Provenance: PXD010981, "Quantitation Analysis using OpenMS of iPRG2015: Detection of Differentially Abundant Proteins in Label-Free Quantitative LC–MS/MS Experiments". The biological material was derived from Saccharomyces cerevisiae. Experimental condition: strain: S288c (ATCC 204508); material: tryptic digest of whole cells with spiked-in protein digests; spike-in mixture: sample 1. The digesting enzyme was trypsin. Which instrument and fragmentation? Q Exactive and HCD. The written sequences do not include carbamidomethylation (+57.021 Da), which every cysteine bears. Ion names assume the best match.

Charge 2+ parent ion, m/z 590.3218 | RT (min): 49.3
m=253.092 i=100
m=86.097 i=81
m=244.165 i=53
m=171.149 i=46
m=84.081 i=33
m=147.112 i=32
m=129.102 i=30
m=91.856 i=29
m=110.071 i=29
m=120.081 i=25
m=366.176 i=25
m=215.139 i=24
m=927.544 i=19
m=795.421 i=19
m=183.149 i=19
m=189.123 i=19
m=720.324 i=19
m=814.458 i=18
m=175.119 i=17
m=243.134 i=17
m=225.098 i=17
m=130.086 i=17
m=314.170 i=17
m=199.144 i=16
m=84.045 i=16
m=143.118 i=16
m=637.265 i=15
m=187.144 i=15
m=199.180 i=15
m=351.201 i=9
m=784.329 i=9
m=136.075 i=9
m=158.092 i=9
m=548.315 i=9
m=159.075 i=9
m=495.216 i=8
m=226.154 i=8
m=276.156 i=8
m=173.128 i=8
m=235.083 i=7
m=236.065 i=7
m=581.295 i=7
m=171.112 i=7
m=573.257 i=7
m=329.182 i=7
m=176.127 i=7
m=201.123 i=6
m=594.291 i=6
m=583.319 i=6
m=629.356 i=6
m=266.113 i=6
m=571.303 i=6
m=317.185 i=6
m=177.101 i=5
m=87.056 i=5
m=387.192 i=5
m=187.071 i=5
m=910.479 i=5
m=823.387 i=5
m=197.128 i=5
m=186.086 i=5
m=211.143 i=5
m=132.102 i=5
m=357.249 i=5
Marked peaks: y1+ at 147.11, y2+ at 244.17, y3+ at 357.25, y7+ at 814.46, y8+ at 927.54, b2+ at 253.09, b3+ at 366.18, b4+ at 495.22, b5+ at 594.29, b7+ at 823.39, y1-H2O+ at 129.10, y1-NH3+ at 130.09, y2-H2O+ at 226.15, b2-H2O+ at 235.08, a2+ at 225.10, internal VT-CO at 173.13, internal LP-CO at 183.15, internal VT at 201.12, internal LP at 211.14, internal IE-CO at 215.14, internal IE at 243.13, internal VTQ at 329.18, E-H2O immonium at 84.05, K-NH3 immonium at 84.08, L/I immonium at 86.10, H immonium at 110.07
Suggested sequence: DHIEVTQLPK
Probability correct: 0.99
PTMs: none | Calculated mass: 1178.6295 Da | Protein match: Protein transport protein DSL1 (DSL1, P53847) | Protein positions: 488-497 | Organism: Saccharomyces cerevisiae